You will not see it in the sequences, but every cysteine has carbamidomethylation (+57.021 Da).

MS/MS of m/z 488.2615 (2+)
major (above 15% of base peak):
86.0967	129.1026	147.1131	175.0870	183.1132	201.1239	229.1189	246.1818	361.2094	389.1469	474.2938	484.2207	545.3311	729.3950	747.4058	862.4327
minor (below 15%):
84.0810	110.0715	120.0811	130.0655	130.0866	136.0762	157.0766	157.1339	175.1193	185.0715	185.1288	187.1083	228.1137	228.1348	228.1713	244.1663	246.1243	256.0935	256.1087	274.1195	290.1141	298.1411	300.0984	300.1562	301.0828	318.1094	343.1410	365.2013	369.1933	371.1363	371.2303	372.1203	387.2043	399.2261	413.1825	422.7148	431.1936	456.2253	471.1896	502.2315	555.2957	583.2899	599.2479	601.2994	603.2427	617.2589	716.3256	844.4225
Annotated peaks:
147.1131	y1 +K
246.1818	y2 +V
361.2094	y3 +D
474.2938	y4 +I
545.3311	y5 +A
747.4058	y6 +W(ox)
862.4327	y7 +D
229.1189	b2 +LD
431.1936	b3 +W(ox)
502.2315	b4 +A
129.1026	y1-H2O
130.0866	y1-NH3
228.1713	y2-H2O
729.3950	y6-H2O
365.2013	y6-H2O++
844.4225	y7-H2O
422.7148	y7-H2O++
413.1825	b3-H2O
484.2207	b4-H2O
201.1239	a2
157.1339	int(AI-CO)
185.1288	int(AI)
246.1243	int(W(ox)A-CO)
274.1195	int(W(ox)A)
290.1141	int(DW(ox)-CO)
300.1562	int(AID)
318.1094	int(DW(ox))
387.2043	int(W(ox)AI)
389.1469	int(DW(ox)A)
399.2261	int(AIDV)
84.0810	imm(K-NH3)
86.0967	imm(L/I)
Best hit: LDW(ox)AIDVK
Assignment confidence: 99%
Calculated mass: 974.5073 Da
Precursor error: +1.2 ppm
Matched intensity: 81%
Bond coverage: 7 of 7
Neutral mass: 974.508 Da
Residues whose order the peaks leave open: none

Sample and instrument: Species: Borreliella burgdorferi.